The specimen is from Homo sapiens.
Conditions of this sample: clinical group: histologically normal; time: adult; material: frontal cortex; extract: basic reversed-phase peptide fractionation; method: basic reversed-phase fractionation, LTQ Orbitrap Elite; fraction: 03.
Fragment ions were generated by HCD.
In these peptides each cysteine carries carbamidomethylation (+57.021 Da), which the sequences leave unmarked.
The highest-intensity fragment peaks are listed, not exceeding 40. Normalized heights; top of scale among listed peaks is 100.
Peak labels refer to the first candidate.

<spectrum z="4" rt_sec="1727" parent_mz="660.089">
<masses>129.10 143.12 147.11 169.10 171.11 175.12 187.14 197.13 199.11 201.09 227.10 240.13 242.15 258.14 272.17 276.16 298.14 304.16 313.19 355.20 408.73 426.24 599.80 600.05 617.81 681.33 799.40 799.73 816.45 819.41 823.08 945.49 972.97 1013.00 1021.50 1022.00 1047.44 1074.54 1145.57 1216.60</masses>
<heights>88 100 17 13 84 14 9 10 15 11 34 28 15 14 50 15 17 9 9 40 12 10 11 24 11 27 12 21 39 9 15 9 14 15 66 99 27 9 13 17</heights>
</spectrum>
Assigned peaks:
- 147.11: y_1
- 276.16: y_2
- 816.45: y_7
- 408.73: y_7(2+)
- 945.49: y_8
- 1074.54: y_9
- 1145.57: y_10
- 1216.60: y_11
- 972.97: y_18(2+)
- 1021.50: y_19(2+)
- 681.33: y_19(3+)
- 799.40: y_22(3+)
- 823.08: y_23(3+)
- 171.11: b_2
- 242.15: b_3
- 129.10: y_1-18
- 258.14: y_2-18
- 599.80: y_11-18(2+)
- 143.12: a_2
- 169.10: AP internal
- 199.11: PE-28 internal
- 201.09: AE internal
- 227.10: PE internal
- 298.14: APE internal
- 313.19: PSK internal
- 355.20: PEK internal
- 426.24: APEK internal
- 799.73: y_22(3+)+i
- 1022.00: y_19(2+)+i
Putative peptide: AVAPEKPPASDETKAAEEPSKVEEK
Confidence in the match: probable, 90%
Monoisotopic mass: 2636.3181 Da
Matched intensity: 80%
Cleavages seen: 11 of 24
Protein match: Myristoylated alanine-rich C-kinase substrate (MARCKS, P29966)
Residues: 243-267
Precursor neutral mass: 2636.327 Da
Order taken from the database: A1-V2, P4-K6, P8-K14, P19-E23